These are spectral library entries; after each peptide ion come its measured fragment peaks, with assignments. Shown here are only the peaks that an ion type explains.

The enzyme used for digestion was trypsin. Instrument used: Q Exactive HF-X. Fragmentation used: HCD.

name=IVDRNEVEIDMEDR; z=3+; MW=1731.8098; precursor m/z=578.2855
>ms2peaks
(102.057 18%) <imm. E>
(175.123 37%) <y1>
(185.167 54%) <a2>
(213.163 18%) <b2>
(290.150 27%) <y2>
(364.195 18%) <b6++>
(419.194 23%) <y3>
(515.227 14%) <internal DRNE>
(550.236 64%) <y4>
(665.264 100%) <y5>
(699.386 11%) <a6>
(727.382 79%) <b6>
(760.845 47%) <y12++>
(778.347 48%) <y6>
(810.377 31%) <y13++>
(826.453 31%) <b7>
(889.380 11%) <y7-H2O>
(907.392 50%) <y7>
(927.505 10%) <a8>
(955.495 69%) <b8>
ID confidence: 99%

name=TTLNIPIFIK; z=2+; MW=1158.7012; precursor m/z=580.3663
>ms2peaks
(120.083 12%) <imm. F>
(129.104 8%) <y1-H2O>
(130.088 45%) <y1-NH3>
(147.115 16%) <y1>
(175.110 48%) <a2>
(183.152 9%) <internal IP-CO>
(185.095 30%) <b2-H2O>
(187.146 16%) <internal TL-CO>
(200.142 15%) <internal LN-CO>
(203.105 43%) <b2>
(211.147 13%) <internal IP>
(215.142 7%) <internal TL>
(228.137 67%) <internal LN>
(260.200 10%) <y2>
(298.180 22%) <b3-H2O>
(329.186 5%) <internal TLN>
(341.222 14%) <internal LNI>
(358.217 29%) <internal PIF>
(407.271 23%) <y3>
(430.234 15%) <b4>
(471.303 14%) <internal IPIF>
(543.322 6%) <b5>
(617.411 100%) <y5>
(730.497 22%) <y6>
(827.508 6%) <y7-NH3>
(844.540 45%) <y7>
(957.625 43%) <y8>
ID confidence: 99%